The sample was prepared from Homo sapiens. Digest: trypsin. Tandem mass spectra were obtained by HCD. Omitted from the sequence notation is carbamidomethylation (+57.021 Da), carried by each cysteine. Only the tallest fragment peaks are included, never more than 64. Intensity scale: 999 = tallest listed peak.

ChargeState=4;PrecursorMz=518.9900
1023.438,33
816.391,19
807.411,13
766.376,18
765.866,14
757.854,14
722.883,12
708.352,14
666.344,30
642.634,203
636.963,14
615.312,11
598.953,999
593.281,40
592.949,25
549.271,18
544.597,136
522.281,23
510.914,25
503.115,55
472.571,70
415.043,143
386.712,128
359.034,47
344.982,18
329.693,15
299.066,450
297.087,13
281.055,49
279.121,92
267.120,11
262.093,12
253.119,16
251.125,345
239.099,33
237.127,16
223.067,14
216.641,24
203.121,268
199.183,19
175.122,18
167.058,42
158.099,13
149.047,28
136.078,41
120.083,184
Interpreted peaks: y1 +R at 175.122, y3++ +TR at 216.641, y5++ +PE at 329.693, y6++ +N at 386.712, y8++ +RD at 522.281, y10++ +AD at 615.312, y11++ +W at 708.352, y11+++ at 472.571, y12++ +D at 765.866, y12+++ at 510.914, y13++ +T at 816.391, y13+++ at 544.597, y14+++ +Y at 598.953, y15+++ +M at 642.634, b2 +FM at 279.121, a2 at 251.125, F immonium at 120.083, Y immonium at 136.078
Sequences that fit:
  FMYTDWADRDNPETRR: high
Calculated mass: 2071.9170 Da | Matched intensity: 62% | Protein match: Neuroligin-3 (NLGN3, Q9NZ94) | Residues: 456-471 | Taxon: Homo sapiens | Precursor neutral mass: 2071.931 Da